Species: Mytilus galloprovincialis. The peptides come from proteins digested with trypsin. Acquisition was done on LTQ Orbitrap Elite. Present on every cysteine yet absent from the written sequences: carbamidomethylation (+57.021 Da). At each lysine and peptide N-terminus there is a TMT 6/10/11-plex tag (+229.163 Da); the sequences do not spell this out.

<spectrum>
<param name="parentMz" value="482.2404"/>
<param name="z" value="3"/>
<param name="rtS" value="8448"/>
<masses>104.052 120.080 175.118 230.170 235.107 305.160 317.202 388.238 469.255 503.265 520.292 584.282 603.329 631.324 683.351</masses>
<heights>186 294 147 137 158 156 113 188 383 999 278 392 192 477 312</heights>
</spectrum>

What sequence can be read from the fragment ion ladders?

The precursor sits at m/z 482.2404 with charge 3+, so the neutral mass is 1443.699 Da.

y ions: C-terminus first, starting mass water plus a proton (19.018):
y1 175.118: +156.100 = R
y3 469.255: +294.137 = possibly F + F
y4 584.282: +115.027 = D
y5 683.351: +99.069 = V
Mass difference, last y ion to MH+: 761.36 = a gap (residues unknown)

b ladder, read from the N-terminal end, beginning with a proton (1.007):
b1 317.202: +316.195 = S with the terminal +229.16
b2 388.238: +71.036 = A
b3 503.265: +115.027 = D
b4 631.324: +128.059 = Q

Joining the ladders at b 631.324 and y 683.351: 131.04 = M

Reading, N- to C-terminus: SADQMVD(294.137 Da)R (unresolved stretches are given as masses).

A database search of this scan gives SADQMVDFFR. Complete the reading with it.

Gap 294.137 -> FF (294.137)
Whole peptide: calculated 1443.702 Da, measured 1443.699.

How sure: firm
Peak assignments:
503.265  b3
631.324  b4
584.282  y4
469.255  y3
683.351  y5
120.080  imm. F
603.329  a4
388.238  b2
104.052  imm. M
305.160  y2-NH3
175.118  y1
230.170  intact tag
317.202  b1